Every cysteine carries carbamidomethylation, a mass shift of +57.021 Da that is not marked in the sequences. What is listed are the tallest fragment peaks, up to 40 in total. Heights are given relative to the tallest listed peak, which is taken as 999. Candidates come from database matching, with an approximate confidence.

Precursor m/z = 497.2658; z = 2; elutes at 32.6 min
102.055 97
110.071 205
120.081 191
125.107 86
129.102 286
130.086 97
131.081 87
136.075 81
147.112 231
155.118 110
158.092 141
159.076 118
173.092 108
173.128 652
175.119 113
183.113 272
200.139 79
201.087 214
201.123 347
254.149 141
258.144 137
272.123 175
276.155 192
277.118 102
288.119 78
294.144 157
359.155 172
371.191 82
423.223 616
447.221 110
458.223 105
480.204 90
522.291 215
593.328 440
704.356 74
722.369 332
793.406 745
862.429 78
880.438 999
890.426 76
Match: LSAEAVFEK
Conf.: 99%
Also possible: n/a
Elemental formula: C45H72N10O15
Calculated mass: 992.5179 Da
Mass error: -0.8 ppm
Cleavages seen: 8 of 8
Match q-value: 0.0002
Source protein: Exopolyphosphatase PRUNE1 (PRUNE1, Q86TP1)
Position in protein: 428-436
Order not fixed by the main ion series: none
Fragment ions: {"147.112": "y1", "276.155": "y2", "423.223": "y3", "522.291": "y4", "593.328": "y5", "722.369": "y6", "793.406": "y7", "880.438": "y8", "201.123": "b2", "129.102": "y1-H2O", "130.086": "y1-NH3", "258.144": "y2-H2O", "704.356": "y6-H2O", "862.429": "y8-H2O", "183.113": "b2-H2O", "254.149": "b3-H2O", "173.128": "a2", "131.081": "internal SA-CO", "159.076": "internal SA", "173.092": "internal AE-CO", "201.087": "internal AE", "272.123": "internal AEA", "277.118": "internal FE", "288.119": "internal SAE", "359.155": "internal SAEA", "371.191": "internal AEAV", "447.221": "internal EAVF", "102.055": "imm. E", "120.081": "imm. F"}

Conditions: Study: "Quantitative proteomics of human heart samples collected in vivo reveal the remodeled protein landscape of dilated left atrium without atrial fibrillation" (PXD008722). Sample species: Homo sapiens. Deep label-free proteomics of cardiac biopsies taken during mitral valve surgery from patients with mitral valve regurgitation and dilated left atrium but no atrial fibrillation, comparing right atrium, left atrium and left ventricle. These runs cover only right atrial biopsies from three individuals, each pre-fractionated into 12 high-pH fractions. Experimental condition: material: right atrium biopsy; clinical group: mitral valve regurgitation; fraction: 3. The proteins had been digested by trypsin. The instrument was Q Exactive, and the fragmentation method was HCD.